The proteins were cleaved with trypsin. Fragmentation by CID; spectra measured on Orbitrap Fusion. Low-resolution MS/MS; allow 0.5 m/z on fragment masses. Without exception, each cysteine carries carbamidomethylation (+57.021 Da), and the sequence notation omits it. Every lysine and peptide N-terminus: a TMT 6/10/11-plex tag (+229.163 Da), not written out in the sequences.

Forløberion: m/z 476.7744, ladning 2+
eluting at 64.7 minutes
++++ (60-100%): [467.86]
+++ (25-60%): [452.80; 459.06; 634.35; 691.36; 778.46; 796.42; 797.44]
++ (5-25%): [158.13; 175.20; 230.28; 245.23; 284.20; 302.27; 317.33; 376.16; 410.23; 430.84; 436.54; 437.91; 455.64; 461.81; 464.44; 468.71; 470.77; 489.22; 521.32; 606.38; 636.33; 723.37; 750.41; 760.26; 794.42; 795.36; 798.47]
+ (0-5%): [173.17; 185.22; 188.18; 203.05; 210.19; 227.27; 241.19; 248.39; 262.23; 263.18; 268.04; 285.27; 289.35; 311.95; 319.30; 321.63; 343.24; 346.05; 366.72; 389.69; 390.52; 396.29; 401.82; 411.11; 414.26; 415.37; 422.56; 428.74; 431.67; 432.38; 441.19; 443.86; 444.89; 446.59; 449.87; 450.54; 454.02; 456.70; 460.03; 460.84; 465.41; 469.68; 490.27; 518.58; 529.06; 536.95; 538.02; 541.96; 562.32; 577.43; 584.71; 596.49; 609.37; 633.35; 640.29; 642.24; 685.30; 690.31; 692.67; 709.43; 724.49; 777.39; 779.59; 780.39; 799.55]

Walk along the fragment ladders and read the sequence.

The precursor ion (m/z 476.7744, charge 2+) has a neutral mass of 951.534 Da.

The y ions, taken from the C-terminus, build up from water plus a proton (19.018):
y1 175.20: +156.18 = R
y2 262.23: +87.03 = S
y3 319.30: +57.07 = G
y4 432.38: +113.08 = L/I
y5 489.22: +56.84 = G
y6 636.33: +147.11 = F
Gap from the last y ion to MH+: 316.21 = S with the terminal +229.16

Stepping through the b ions from the N-terminus, beginning from a proton (1.007):
b1 317.33: +316.32 = S with the terminal +229.16
b2 464.44: +147.11 = F
b3 521.32: +56.88 = G
b4 634.35: +113.03 = L/I
b5 691.36: +57.01 = G
b6 778.46: +87.10 = S
Mass difference, last b ion to MH+ minus H2O: 156.07 = R

Spectrum assigned to SFGLGSR (calc. 951.534 Da). Note that the steps do not separate L from I.

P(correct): 99%
Identified fragments: 158.13 (y1-NH3), 175.20 (y1), 262.23 (y2), 289.35 (a1), 302.27 (y3-NH3), 317.33 (b1), 319.30 (y3), 432.38 (y4), 464.44 (b2), 465.41 (b2 M+1), 467.86 (parent-H2O²⁺), 489.22 (y5), 490.27 (y5 M+1), 521.32 (b3), 606.38 (a4), 634.35 (b4), 636.33 (y6), 691.36 (b5), 750.41 (a6), 778.46 (b6), 779.59 (b6 M+1)